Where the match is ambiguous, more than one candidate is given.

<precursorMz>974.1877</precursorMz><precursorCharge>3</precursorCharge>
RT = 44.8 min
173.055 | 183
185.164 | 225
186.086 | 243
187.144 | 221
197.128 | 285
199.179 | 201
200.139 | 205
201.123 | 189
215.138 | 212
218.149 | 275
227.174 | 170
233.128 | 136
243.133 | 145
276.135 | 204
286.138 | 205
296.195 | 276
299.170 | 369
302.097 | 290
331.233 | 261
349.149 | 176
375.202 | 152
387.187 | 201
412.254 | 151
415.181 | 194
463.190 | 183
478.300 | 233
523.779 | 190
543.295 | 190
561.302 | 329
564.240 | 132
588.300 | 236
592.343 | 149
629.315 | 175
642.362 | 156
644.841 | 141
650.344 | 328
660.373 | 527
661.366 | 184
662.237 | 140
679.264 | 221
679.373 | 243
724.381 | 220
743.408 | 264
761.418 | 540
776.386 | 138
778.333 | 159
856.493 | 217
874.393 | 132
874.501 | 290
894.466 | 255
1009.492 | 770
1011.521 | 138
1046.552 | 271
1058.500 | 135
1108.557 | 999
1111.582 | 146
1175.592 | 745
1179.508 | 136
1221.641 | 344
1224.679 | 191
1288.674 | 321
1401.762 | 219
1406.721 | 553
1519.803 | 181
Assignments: int. GD 173.055; int. GQ 186.086; int. TI-CO 187.144; int. TI-H2O 197.128; int. IL-CO 199.179; y2-H2O 200.139; y2-NH3 201.123; int. TI 215.138; y2 218.149; int. IL 227.174; int. EI 243.133; b2 276.135; int. IGD 286.138; int. IGQ 299.170; int. GDE 302.097; y3 331.233; int. SNF 349.149; int. NFI 375.202; int. TIGD 387.187; int. LIGQ 412.254; int. IGDE 415.181; int. NSNF 463.190; y4 478.300; b10²⁺ 523.779; b5-H2O 543.295; b5 561.302; b11²⁺ 588.300; y5 592.343; b6-H2O 642.362; b12²⁺ 644.841; b6 660.373; y6-H2O 661.366; y6 679.373; b7-H2O 743.408; b7 761.418; y7-NH3 776.386; b8-H2O 856.493; b8 874.501; y8 894.466; y9 1009.492; b10 1046.552; y10 1108.557; b11 1175.592; y11 1221.641; b12-CH4SO 1224.679; b12 1288.674; b13 1401.762; y13 1406.721; y14 1519.803
Proposed sequence: M(ox)KATIVTIGDEILIGQIVDTNSNFIAK
Confidence: confident
Formula: C129H218N32O42S; Theoretical neutral mass: 2919.5627 Da; Precursor error: -7.3 ppm; Species: Flavobacterium johnsoniae

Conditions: Sample source (organism): Flavobacterium johnsoniae UW101. The sample: strain: UW101; material: soluble fraction; extract: SDS-PAGE gel bands, trypsin digest. Proteins were cut into peptides with trypsin. MS instrument: Orbitrap Fusion Lumos.